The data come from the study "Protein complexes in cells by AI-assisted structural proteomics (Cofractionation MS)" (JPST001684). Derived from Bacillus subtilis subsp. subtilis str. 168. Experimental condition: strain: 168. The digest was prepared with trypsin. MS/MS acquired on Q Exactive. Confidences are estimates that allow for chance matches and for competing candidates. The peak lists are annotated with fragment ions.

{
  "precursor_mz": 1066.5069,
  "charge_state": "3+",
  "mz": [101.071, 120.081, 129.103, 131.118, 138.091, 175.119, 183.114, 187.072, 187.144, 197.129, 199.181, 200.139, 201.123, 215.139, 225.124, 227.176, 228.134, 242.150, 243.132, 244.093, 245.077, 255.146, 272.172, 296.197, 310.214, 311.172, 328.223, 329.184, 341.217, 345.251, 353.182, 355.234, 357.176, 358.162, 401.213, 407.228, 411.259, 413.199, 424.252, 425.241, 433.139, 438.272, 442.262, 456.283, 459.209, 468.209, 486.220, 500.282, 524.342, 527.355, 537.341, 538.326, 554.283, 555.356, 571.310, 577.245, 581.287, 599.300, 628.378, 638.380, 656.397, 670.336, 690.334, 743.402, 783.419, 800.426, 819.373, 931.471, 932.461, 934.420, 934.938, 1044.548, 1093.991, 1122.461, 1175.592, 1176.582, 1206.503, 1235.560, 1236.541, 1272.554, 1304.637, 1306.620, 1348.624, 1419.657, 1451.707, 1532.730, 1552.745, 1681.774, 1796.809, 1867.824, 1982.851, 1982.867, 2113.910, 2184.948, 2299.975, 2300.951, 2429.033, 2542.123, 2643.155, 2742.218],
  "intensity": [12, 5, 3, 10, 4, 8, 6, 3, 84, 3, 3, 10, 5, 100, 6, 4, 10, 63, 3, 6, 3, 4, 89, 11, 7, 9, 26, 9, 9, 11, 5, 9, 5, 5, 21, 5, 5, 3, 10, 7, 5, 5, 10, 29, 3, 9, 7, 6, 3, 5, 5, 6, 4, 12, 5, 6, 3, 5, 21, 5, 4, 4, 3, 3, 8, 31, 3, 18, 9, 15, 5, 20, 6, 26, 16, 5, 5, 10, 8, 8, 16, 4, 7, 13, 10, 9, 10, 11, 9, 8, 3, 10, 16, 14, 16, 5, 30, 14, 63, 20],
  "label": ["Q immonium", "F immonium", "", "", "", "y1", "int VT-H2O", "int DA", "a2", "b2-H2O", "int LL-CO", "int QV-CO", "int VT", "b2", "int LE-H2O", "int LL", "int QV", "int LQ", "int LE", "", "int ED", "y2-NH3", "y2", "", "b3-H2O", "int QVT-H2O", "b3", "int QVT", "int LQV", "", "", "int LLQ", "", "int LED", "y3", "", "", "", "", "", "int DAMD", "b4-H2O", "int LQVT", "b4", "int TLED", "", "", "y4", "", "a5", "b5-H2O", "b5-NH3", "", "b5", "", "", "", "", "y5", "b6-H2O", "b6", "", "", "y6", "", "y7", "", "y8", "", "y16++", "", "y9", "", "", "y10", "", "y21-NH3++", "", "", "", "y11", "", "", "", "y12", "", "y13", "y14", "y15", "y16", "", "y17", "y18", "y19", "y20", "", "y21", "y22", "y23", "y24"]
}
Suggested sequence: TLLQVTLEDAMDADETFEMLMGDKVEPR
How sure: confident, 99%
Formula: C136H221N33O49S3
Monoisotopic mass: 3196.4978 Da
Precursor error: +0.3 ppm
Protein: DNA gyrase subunit B (gyrB, P05652)